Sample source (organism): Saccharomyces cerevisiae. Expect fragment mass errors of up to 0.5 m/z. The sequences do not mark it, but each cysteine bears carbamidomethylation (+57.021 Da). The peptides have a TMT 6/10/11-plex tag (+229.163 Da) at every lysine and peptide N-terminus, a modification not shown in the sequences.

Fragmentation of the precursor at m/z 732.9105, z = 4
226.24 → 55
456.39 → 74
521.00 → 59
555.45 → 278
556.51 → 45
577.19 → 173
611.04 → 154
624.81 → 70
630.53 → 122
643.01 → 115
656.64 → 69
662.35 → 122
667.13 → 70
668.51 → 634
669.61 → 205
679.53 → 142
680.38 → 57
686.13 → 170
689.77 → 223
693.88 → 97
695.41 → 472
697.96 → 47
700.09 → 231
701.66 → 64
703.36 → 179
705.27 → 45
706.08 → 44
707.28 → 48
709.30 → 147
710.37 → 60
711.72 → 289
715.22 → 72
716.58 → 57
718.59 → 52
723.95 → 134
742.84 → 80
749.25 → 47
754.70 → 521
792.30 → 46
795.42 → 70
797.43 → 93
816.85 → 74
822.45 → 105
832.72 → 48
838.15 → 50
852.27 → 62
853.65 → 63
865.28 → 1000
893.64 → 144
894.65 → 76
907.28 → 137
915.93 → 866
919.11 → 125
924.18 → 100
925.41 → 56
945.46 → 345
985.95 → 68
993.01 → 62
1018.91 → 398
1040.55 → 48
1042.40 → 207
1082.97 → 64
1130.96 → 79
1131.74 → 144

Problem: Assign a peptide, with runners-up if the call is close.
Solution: IIVLPQFCPWKEHLYELER, high

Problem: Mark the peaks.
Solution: b2 at 456.39; b3 at 555.45; b3 13C at 556.51; y11 3+ at 577.19; y12 3+ at 630.53; b4 at 668.51; b4 13C at 669.61; y13 3+ at 679.53; b13 3+ at 703.36; y5 at 709.30; y5 13C at 710.37; b10 2+ at 742.84; y15 3+ at 754.70; y6 at 822.45; y11 2+ at 865.28; b6 at 893.64; b6 13C at 894.65; b18 3+ at 919.11; y12 2+ at 945.46; y13 2+ at 1018.91; b7 at 1040.55